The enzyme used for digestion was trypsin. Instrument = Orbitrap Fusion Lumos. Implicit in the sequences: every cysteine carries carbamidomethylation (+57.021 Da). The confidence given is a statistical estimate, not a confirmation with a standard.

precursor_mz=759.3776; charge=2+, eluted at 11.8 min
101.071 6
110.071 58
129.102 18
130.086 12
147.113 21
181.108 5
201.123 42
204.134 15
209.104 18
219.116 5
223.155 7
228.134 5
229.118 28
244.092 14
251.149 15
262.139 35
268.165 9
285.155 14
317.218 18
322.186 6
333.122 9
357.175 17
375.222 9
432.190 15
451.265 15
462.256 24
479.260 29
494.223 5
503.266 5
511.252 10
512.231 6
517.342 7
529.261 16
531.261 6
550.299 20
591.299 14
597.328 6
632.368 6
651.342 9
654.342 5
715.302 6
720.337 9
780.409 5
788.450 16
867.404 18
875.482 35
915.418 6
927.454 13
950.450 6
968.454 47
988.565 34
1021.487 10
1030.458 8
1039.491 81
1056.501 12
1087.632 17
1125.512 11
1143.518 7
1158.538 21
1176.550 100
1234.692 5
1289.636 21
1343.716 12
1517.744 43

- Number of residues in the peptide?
  Length: 13 residues.

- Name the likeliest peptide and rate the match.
  1. DILHATFEESLDK 0.99

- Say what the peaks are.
  110.071	Imm-H
129.102	y1-H2O
130.086	y1-NH3
147.113	y1
181.108	int. HA-CO
201.123	a2
209.104	int. HA
223.155	int. LH-CO
229.118	b2
251.149	int. LH
262.139	y2
322.186	int. LHA
375.222	y3
451.265	a4
462.256	y4
479.260	b4
550.299	b5
591.299	y5
651.342	b6
720.337	y6
780.409	b7-H2O
867.404	y7
927.454	b8
950.450	y8-H2O
968.454	y8
1021.487	y9-H2O
1039.491	y9
1056.501	b9
1125.512	b10-H2O
1143.518	b10
1158.538	y10-H2O
1176.550	y10
1289.636	y11
1517.744	parent
Probably mixed in: VGQM[Oxidation]VLSGVDTVLGK (2+, m/z 759.91): y2 204.134, b3 285.155, y3 317.218, b4 432.190, b5 531.261, y8 788.450, y9 875.482, y10 988.565, y11 1087.632